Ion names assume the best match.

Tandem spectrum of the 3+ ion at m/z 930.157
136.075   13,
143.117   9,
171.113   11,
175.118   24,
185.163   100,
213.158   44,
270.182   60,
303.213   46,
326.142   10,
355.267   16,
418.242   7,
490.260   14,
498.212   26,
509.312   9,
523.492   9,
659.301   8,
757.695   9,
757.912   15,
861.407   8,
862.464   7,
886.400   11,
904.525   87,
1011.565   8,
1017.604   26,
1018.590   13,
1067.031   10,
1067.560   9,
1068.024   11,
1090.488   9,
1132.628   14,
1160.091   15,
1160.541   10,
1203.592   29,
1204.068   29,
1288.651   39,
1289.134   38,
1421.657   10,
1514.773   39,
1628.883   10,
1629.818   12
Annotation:
y1 +R 175.118
y2 +K 303.213
y3 +D 418.242
y7 904.525
y8 +I 1017.604
y8^2+ 509.312
y9 +D 1132.628
y13^2+ 757.912
y14 +N 1628.883
y19^2+ 1067.031
y21^2+ +DA 1160.091
y22^2+ +S 1203.592
y24^2+ +GI 1288.651
b2 +VI 213.158
b3 +G 270.182
a2 185.163
int. IG-CO 143.117
int. IG 171.113
imm. Y 136.075
Call: VIGISDANGGLYNPDGLDIPYLLDKR
Match confidence: 50%
Close rivals: VIGISDANGGLYNPDGIDIPYLLDKR - 50%
Neutral mass: 2787.449 Da

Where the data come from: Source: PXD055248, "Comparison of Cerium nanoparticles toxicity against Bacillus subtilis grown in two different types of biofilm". The sample was taken from Bacillus subtilis. Sample conditions: strain: NCIB3610. The proteins had been digested by trypsin. Measured on Q Exactive.